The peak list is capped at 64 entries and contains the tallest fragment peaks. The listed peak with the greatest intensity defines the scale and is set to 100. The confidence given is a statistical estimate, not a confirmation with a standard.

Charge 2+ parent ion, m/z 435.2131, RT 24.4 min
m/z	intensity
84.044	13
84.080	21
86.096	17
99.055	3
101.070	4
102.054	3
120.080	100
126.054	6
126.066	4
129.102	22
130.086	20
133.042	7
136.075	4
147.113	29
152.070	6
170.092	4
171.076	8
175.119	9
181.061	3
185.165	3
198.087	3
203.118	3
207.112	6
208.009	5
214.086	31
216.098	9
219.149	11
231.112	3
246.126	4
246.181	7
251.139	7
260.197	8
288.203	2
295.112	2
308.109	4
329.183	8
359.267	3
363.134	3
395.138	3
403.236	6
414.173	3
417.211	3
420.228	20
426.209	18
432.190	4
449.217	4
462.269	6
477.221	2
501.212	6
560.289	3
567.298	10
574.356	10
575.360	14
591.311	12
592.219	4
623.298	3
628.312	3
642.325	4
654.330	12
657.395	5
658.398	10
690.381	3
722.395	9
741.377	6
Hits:
1. QSSFC[Carbamidomethyl]LK (firm)
Chemical formula: C37H60N10O12S
Precursor mass error: +0.4 ppm
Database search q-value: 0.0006
Protein: Thioredoxin domain-containing protein (KIW84_063695, A0A9D4W8A5)
Residues: 27-33
Order taken from the database: Q1-S2
Peak labels:
84.044	13	imm(Q-NH3)
84.080	21	imm(K-NH3)
86.096	17	imm(L/I)
99.055	3	n/a
101.070	4	a1
102.054	3	n/a
120.080	100	imm(F)
126.054	6	n/a
126.066	4	n/a
129.102	22	y1-H2O
130.086	20	y1-NH3
133.042	7	imm(C(cam))
136.075	4	n/a
147.113	29	y1
152.070	6	n/a
170.092	4	n/a
171.076	8	n/a
175.119	9	n/a
181.061	3	n/a
185.165	3	n/a
198.087	3	b2-H2O
203.118	3	n/a
207.112	6	n/a
208.009	5	n/a
214.086	31	n/a
216.098	9	b2
219.149	11	n/a
231.112	3	n/a
246.126	4	n/a
246.181	7	n/a
251.139	7	n/a
260.197	8	y2
288.203	2	n/a
295.112	2	n/a
308.109	4	FC[Carbamidomethyl] internal
329.183	8	n/a
359.267	3	n/a
363.134	3	n/a
395.138	3	SFC[Carbamidomethyl] internal
403.236	6	n/a
414.173	3	n/a
417.211	3	n/a
420.228	20	y3
426.209	18	precursor-H2O 2+
432.190	4	b4-H2O
449.217	4	n/a
462.269	6	n/a
477.221	2	n/a
501.212	6	n/a
560.289	3	n/a
567.298	10	y4
574.356	10	n/a
575.360	14	n/a
591.311	12	n/a
592.219	4	b5-H2O
623.298	3	n/a
628.312	3	n/a
642.325	4	n/a
654.330	12	y5
657.395	5	n/a
658.398	10	n/a
690.381	3	n/a
722.395	9	n/a
741.377	6	n/a

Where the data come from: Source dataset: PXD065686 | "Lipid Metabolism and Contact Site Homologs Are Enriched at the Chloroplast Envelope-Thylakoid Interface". This one is from Lathyrus oleraceus. Recorded for this sample: material: chloroplast membrane fraction; extract: sucrose gradient membrane fraction, in-gel tryptic digest. The proteins were cleaved with trypsin. Data acquired on Orbitrap Eclipse.